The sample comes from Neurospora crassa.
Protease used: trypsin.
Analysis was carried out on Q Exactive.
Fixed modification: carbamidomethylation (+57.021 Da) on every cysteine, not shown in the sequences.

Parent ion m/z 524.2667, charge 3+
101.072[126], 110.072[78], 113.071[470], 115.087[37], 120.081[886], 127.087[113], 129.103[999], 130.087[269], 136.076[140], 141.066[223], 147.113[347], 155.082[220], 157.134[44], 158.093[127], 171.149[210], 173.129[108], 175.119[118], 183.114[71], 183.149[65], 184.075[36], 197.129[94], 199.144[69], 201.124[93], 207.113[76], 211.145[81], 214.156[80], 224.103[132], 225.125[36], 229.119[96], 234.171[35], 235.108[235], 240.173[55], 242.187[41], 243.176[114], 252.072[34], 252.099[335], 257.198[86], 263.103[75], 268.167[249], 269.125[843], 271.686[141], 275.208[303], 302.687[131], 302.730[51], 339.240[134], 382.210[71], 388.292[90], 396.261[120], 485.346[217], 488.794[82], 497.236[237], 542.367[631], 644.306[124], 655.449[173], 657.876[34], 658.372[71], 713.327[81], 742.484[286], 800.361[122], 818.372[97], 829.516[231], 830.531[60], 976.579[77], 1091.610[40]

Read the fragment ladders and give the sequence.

Charge 3+ and m/z 524.2667 put the neutral mass of the precursor at 1569.778 Da.

y ladder, starting at 19.018 for water plus a proton, read from the C-terminus:
y1 147.113: +128.095 = K
y2 275.208: +128.095 = K
y3 388.292: +113.084 = L/I
y4 485.346: +97.054 = P
y5 542.367: +57.021 = G
y6 655.449: +113.082 = L/I
y7 742.484: +87.035 = S
y8 829.516: +87.032 = S
y9 976.579: +147.063 = F
y10 1091.610: +115.031 = D
End of the y ladder to MH+: 479.18 = residues left unassigned

So far the sequence reads [479.18 Da]DFSSLGPLKK, with masses in place of the unread parts. L stands for leucine or isoleucine, which have the same mass.

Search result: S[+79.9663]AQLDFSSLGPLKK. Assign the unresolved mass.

S[+79.9663]AQL accounts for the 479.18 gap (calc. 479.178).
The whole peptide comes to 1569.780 Da, against 1569.778 measured.

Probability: 99%
What each peak is: 101.072 [imm. Q], 120.081 [imm. F], 127.087 [int(GP-CO)], 129.103 [y1-H2O], 130.087 [y1-NH3], 141.066 [b2-H3PO4], 147.113 [y1], 155.082 [int(GP)], 173.129 [int(SL-CO)], 183.114 [int(SL-H2O)], 183.149 [int(PL-CO)], 201.124 [int(SL)], 207.113 [int(FS-CO)], 211.145 [int(PL)], 229.119 [int(LD)], 235.108 [int(FS)], 242.187 [int(LK)], 243.176 [y4++], 257.198 [y2-H2O], 263.103 [int(DF)], 268.167 [int(LGP)], 269.125 [b3-H3PO4], 271.686 [y5++], 275.208 [y2], 339.240 [int(PLK)], 382.210 [b4-H3PO4], 388.292 [y3], 396.261 [int(GPLK)], 485.346 [y4], 488.794 [y9++], 497.236 [b5-H3PO4], 542.367 [y5], 644.306 [b6-H3PO4], 655.449 [y6], 657.876 [y12-H2O++], 658.372 [y12-NH3++], 742.484 [y7], 818.372 [b8-H3PO4], 829.516 [y8], 976.579 [y9], 1091.610 [y10]